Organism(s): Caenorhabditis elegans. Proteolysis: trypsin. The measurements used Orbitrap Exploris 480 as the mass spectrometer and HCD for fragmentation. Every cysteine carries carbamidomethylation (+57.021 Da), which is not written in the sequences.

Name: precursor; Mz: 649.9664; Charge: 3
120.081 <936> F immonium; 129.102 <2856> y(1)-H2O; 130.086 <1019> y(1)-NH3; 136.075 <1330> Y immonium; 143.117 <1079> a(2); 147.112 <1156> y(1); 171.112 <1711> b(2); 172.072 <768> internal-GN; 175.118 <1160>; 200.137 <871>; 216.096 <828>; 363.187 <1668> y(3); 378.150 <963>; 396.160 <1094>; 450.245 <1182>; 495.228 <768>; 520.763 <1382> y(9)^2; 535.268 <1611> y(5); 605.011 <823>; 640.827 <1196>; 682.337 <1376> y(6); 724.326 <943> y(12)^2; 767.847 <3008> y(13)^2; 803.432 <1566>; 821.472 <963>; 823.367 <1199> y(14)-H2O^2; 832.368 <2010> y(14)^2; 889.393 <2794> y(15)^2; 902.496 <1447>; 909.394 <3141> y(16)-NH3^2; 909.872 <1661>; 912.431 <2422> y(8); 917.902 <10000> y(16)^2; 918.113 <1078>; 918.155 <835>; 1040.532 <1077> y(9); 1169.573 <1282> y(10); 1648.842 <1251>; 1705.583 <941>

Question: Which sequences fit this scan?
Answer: IGNESDYEKTEFTASEK
Confidence in the match: 99%

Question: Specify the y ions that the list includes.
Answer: y1, y3, y5, y6, y8, y9, y10, y12, y13, y14, y15 and y16.

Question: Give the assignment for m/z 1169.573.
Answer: The ion y(10) gives the peak at m/z 1169.573; it corresponds to the last 10 residues (EKTEFTASEK), charge 1+.